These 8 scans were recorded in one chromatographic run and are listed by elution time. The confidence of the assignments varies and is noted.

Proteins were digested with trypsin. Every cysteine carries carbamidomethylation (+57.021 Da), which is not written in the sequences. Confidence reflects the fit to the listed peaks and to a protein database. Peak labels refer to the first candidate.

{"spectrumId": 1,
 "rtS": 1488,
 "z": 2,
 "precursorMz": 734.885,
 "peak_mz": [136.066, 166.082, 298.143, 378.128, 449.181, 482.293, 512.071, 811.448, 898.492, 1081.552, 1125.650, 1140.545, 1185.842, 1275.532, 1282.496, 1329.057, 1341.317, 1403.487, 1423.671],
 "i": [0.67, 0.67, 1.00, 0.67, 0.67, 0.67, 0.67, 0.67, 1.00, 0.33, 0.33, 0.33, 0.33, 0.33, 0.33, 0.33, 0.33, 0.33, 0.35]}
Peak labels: y4 = 482.293, y7 = 811.448, y8 = 898.492
Proposed peptide: GGTQNISVTEVHAR - 60%

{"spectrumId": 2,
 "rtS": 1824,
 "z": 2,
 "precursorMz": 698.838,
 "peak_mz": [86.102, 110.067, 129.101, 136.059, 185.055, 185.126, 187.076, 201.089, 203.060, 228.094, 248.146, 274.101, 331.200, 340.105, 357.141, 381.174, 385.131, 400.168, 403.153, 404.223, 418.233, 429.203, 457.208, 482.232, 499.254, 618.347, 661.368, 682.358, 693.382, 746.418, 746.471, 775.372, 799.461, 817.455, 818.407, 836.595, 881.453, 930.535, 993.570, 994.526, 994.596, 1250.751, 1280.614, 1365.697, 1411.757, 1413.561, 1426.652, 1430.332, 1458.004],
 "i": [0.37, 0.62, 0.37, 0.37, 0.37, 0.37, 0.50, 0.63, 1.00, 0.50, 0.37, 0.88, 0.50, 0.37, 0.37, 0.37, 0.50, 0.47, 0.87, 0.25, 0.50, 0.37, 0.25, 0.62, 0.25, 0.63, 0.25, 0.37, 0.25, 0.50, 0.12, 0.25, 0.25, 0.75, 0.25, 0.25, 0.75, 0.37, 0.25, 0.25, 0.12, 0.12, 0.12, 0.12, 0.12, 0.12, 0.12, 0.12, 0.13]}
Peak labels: y1-H2O = 129.101, b2-H2O = 185.055, b2 = 203.060, b3 = 274.101, y3-CH4SO = 331.200, b4-H2O = 385.131, b4 = 403.153, y4-CH4SO = 418.233, internal DAEL = 429.203, y4 = 482.232, y6-CH4SO = 618.347, y6 = 682.358, y7-CH4SO = 746.418, y8-CH4SO = 817.455, y8 = 881.453, y9-CH4SO = 930.535, y9 = 994.526
Proposed peptide: SDAELAQSISM(+15.99)TK - 99%
Modified residues: oxidation on M11
Explained intensity: 51%

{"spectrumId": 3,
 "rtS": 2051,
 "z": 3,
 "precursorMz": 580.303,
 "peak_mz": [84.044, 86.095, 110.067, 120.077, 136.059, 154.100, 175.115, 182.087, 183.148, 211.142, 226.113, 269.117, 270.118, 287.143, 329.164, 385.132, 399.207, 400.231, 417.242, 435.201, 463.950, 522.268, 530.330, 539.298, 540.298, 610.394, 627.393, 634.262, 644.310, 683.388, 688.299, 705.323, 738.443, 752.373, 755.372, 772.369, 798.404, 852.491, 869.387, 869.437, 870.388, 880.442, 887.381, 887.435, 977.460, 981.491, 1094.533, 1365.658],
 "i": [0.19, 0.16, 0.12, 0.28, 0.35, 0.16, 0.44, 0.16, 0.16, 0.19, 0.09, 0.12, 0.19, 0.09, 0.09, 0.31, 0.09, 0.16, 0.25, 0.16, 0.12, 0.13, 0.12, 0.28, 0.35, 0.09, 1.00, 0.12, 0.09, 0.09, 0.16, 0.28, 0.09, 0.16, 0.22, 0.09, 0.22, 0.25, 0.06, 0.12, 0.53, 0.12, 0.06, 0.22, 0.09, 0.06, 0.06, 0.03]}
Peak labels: imm. E-H2O = 84.044, imm. L/I = 86.095, imm. F = 120.077, y1 = 175.115, b2-H2O = 182.087, internal PL-CO = 183.148, internal PL = 211.142, internal PQ = 226.113, y2-NH3 = 287.143, b3-H2O = 329.164, internal PGDD = 385.132, y3-NH3 = 400.231, y3 = 417.242, b8-H2O²⁺ = 435.201, y4 = 530.330, y5 = 627.393, y6-NH3 = 738.443, b7-NH3 = 755.372, b7 = 772.369, y7 = 852.491, b8-H2O = 869.387, b8-NH3 = 870.388, b8 = 887.381, b10-H2O = 1094.533
Proposed peptide: QAFRPGDDPQPLIER - 90%
Modified residues: none
Explained intensity: 58%

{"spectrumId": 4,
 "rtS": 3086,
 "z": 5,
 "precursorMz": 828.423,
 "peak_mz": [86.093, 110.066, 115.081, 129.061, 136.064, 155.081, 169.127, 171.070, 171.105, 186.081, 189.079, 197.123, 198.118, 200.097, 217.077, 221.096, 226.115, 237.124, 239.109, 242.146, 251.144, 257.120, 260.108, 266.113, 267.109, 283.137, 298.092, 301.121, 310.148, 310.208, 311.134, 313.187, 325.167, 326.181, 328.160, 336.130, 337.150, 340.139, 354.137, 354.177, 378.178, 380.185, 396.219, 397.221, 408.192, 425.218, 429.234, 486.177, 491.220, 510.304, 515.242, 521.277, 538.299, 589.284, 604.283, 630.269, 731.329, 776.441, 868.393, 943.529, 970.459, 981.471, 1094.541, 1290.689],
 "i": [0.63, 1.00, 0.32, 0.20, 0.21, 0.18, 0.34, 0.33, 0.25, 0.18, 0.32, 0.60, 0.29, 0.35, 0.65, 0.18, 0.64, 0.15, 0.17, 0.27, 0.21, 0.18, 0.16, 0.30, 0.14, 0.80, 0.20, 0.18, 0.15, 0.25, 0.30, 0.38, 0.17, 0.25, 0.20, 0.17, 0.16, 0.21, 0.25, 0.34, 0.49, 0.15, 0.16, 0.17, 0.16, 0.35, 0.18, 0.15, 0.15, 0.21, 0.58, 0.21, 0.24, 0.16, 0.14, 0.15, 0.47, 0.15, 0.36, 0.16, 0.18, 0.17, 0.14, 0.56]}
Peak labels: a2 = 189.079, b2 = 217.077, internal PQG = 283.137, internal GAAI = 313.187, internal QGAA = 328.160, internal HTD-H2O = 336.130, internal HTD = 354.137, internal PQGA = 354.177, y3 = 378.178, internal PQGAA = 425.218, y8²⁺ = 491.220, y4 = 515.242, internal PQGAAI = 538.299, y5 = 630.269, y6 = 731.329, y7 = 868.393, y8 = 981.471, b12 = 1094.541, y11 = 1290.689
Proposed peptide: TDVPQGAAILGAISGAHHVHQMAEHYGVPVILHTDHCAK - 60%

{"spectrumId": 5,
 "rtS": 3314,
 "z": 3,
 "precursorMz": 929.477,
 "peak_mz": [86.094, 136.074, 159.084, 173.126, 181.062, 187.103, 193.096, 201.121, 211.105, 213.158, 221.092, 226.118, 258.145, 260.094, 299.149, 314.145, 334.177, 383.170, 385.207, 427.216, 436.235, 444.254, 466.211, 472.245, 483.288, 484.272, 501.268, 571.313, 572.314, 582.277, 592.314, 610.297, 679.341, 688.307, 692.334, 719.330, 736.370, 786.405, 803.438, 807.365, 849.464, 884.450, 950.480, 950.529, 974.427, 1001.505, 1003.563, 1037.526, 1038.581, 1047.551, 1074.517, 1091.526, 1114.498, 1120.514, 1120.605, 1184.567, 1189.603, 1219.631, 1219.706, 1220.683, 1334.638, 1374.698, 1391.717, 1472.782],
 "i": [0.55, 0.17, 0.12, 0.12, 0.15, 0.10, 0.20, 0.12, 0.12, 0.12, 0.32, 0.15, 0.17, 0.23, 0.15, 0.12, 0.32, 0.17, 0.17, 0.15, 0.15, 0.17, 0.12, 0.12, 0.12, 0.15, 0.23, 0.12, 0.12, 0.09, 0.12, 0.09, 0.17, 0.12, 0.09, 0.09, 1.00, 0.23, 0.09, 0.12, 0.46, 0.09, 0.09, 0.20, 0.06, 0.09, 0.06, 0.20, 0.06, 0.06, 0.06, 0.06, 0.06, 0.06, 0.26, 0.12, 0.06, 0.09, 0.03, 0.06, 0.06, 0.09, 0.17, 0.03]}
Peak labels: imm. L/I = 86.094, imm. Y = 136.074, a2 = 193.096, internal VT = 201.121, internal LV = 213.158, b2 = 221.092, internal IGS = 258.145, internal SGD = 260.094, b3 = 334.177, internal GDLV = 385.207, y5 = 592.314, y6 = 679.341, b7 = 692.334, y7-NH3 = 719.330, y7 = 736.370, y8 = 849.464, y9 = 950.480, b10 = 1003.563, y10 = 1037.526, y11 = 1184.567, y12-CH4SO = 1219.631
Proposed peptide: GYLVSGDLVVVTQGDVM(+15.99)STIGSTNTTR - 90%
Modified residues: oxidation on M17
Explained intensity: 50%

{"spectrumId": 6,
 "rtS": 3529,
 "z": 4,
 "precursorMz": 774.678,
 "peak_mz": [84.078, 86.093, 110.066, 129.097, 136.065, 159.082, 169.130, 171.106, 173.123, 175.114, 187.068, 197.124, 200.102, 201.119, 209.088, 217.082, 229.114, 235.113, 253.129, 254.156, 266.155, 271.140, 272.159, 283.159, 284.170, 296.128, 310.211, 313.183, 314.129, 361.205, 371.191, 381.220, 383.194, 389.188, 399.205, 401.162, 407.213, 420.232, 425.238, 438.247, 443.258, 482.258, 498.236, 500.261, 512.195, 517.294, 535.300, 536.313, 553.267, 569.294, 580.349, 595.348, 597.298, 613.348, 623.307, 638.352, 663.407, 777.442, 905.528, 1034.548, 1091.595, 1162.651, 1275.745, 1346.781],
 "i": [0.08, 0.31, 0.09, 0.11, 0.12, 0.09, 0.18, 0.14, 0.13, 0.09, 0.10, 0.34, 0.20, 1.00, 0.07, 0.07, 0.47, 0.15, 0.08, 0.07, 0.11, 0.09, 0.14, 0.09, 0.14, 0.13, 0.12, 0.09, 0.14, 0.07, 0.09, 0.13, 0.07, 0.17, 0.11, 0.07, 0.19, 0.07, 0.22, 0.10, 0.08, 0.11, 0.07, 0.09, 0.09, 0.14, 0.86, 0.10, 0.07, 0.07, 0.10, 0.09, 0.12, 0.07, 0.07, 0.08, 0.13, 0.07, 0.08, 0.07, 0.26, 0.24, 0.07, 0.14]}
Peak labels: internal AQ = 200.102, a2 = 201.119, internal TD = 217.082, b2 = 229.114, internal TVA-H2O = 254.156, internal AQA = 271.140, internal TVA = 272.159, y2 = 284.170, internal PVI = 310.211, internal IAQ = 313.183, internal LAGE = 371.191, y3 = 381.220, internal PGPH = 389.188, internal PTDS = 401.162, y4-H2O = 420.232, b4-H2O = 425.238, y4 = 438.247, b4 = 443.258, y5 = 535.300, y5 isotope = 536.313, internal PVIAQA = 580.349, b6-H2O = 595.348, internal PTDSPV = 597.298, b6 = 613.348, y12²⁺ = 638.352, y6 = 663.407, y8 = 905.528, y9 = 1034.548, y10 = 1091.595, y11 = 1162.651, y12 = 1275.745, y13 = 1346.781
Proposed peptide: DLITVAVEPTDSPVIAQALAGEELKPGPHK - 55% or DLITVAVEPTDSPVIAQALAGEEIKPGPHK - 30%

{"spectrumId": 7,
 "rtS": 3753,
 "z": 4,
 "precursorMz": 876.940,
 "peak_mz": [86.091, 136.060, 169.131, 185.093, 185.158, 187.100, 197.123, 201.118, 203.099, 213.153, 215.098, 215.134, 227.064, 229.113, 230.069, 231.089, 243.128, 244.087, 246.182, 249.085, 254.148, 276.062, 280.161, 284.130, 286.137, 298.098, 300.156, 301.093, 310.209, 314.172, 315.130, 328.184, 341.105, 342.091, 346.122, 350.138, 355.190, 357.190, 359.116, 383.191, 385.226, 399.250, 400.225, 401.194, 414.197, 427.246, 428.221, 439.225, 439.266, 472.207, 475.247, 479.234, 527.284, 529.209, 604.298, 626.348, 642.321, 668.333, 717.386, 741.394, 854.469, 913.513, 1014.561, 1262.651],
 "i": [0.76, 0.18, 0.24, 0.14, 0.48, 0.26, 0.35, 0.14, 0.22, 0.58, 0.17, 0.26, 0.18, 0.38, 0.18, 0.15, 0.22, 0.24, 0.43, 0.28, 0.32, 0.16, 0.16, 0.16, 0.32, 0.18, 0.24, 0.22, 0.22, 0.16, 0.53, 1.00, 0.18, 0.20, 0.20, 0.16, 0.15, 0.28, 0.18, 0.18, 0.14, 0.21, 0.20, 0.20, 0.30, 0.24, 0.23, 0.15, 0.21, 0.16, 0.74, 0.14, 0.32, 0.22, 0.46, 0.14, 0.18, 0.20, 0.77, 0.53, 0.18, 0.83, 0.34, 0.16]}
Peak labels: a2 = 185.158, b2 = 213.153, y2 = 246.182, internal DVA = 286.137, internal LEG = 300.156, internal PVI = 310.209, internal VDV = 314.172, internal AQD = 315.130, b3 = 328.184, internal TED = 346.122, internal TM(+15.99)T = 350.138, y4-H2O = 400.225, y4-NH3 = 401.194, internal DVAQ = 414.197, b4 = 427.246, internal AQDL = 428.221, y5 = 475.247, y6 = 604.298, b6 = 626.348, y7 = 717.386, b7 = 741.394, b8 = 854.469, y9 = 913.513, y10 = 1014.561, y12 = 1262.651
Proposed peptide: LVDVAQDLVVTEDDCGTLEGITM(+15.99)TPVIEGGDVK - 90%
Modified residues: oxidation on M23
Explained intensity: 53%

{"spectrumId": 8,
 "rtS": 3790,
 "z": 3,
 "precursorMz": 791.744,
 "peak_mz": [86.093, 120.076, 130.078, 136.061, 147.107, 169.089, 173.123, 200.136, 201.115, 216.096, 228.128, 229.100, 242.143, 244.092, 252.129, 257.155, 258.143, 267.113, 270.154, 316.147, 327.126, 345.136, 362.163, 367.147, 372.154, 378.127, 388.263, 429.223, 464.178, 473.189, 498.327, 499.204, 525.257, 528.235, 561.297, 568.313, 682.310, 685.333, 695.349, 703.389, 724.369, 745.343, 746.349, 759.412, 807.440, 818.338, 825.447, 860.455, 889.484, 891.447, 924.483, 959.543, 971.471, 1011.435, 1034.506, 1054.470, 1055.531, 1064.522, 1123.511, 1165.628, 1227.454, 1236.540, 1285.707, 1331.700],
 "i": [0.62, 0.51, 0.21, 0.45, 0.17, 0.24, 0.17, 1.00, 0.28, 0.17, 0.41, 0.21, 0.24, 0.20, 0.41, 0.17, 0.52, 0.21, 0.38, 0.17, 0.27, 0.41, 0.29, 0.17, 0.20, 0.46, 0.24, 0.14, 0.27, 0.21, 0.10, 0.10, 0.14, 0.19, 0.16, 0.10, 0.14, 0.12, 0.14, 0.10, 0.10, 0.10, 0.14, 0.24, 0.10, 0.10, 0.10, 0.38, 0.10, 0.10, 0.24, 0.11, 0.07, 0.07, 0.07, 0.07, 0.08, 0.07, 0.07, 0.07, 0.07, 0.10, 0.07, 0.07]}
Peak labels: a2 = 200.136, b2 = 228.128, y2-NH3 = 258.143, internal NEQ = 372.154, y3 = 388.263, b7 = 724.369, y6 = 759.412, b8-H2O = 807.440, y14²⁺ = 825.447, y7 = 860.455, b9 = 924.483, y8 = 959.543, y19-H2O²⁺ = 1064.522
Proposed peptide: NIVNDPATVFDDIVTNEQIQK - 90%
Modified residues: none
Explained intensity: 28%